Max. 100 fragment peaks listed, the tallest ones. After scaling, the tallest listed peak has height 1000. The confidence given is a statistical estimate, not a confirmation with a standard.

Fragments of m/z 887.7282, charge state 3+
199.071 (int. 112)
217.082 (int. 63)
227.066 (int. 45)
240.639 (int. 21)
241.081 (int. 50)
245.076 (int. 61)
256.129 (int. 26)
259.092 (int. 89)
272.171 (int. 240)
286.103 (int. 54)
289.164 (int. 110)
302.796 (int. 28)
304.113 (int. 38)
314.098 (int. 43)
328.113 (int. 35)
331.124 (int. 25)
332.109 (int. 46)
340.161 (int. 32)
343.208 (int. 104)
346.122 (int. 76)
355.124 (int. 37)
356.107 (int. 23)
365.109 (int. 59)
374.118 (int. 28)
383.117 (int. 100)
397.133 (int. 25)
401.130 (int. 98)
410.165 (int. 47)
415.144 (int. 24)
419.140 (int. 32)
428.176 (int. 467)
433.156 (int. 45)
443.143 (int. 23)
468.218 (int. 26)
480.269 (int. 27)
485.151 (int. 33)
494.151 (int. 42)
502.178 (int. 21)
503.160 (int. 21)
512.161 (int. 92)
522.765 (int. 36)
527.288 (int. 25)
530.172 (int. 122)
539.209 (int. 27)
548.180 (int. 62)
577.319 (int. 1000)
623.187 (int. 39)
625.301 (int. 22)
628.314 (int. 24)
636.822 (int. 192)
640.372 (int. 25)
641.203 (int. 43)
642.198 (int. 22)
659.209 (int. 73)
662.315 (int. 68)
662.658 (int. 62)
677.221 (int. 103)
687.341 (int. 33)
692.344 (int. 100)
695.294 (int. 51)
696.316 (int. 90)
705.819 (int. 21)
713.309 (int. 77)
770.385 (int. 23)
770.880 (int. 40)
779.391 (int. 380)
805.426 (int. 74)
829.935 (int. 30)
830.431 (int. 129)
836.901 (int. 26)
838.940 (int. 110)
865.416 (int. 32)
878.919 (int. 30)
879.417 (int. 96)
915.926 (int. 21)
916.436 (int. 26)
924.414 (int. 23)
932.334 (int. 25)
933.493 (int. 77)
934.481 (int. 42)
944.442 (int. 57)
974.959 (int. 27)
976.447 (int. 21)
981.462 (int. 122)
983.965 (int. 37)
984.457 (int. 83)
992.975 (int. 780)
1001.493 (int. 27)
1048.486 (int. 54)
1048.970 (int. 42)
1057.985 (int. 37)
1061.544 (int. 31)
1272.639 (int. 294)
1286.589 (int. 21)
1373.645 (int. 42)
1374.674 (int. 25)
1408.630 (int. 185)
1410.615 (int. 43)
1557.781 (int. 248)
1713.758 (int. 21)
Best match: EDSSEEPGTGDPSTPNQQLDPHAPR
Estimated confidence: 0.99
Other candidates: none found
Modifications: none | Formula: C108H165N33O46 | Calculated monoisotopic mass: 2660.1586 Da | Intensity explained: 71% | Bond coverage: 20 of 24 | Protein's organism: Mus musculus | Measured neutral mass: 2660.163 Da
Identified fragments:
ion	m/z
y2	272.17
y3	343.21
y4	480.27
y4 2+	240.64
y5	577.32
y5 2+	289.16
y6	692.34
y7	805.43
y8	933.49
y9	1061.54
y11	1272.64
y11 2+	636.82
y12 2+	687.34
y14	1557.78
y14 2+	779.39
y15 2+	836.90
y16 2+	865.42
y17 2+	915.93
y18 2+	944.44
y19 2+	992.98
b2	245.08
b3	332.11
b4	419.14
b5	548.18
b6	677.22
b9	932.33
y9-NH3 2+	522.77
y11-NH3 2+	628.31
y14-H2O 2+	770.39
y14-NH3 2+	770.88
y19-H2O 2+	983.97
y19-NH3 2+	984.46
y20-H2O 2+	1048.49
y20-NH3 2+	1048.97
b2-H2O	227.07
b3-H2O	314.10
b4-H2O	401.13
b5-H2O	530.17
b6-H2O	659.21
a2	217.08
a3	304.11
internal EE-H2O	241.08
internal PGT	256.13
internal EE	259.09
internal SEE-H2O	328.11
internal GTGD	331.12
internal PNQ	340.16
internal SEE	346.12
internal PGTGD	428.18
internal SSEE	433.16
internal PNQQ	468.22
y17 2+ iso1	916.44

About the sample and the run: Species: Mus musculus. The sample: strain: NRAS-mutated mouse melanoma cells; material: cultured melanoma cells; medium: HAM F-12 with 10% fetal bovine serum; extract: anti-ARAF immunoprecipitation, on-bead tryptic digest. Digestion of the proteins employed trypsin. These are HCD spectra acquired on Q Exactive HF-X.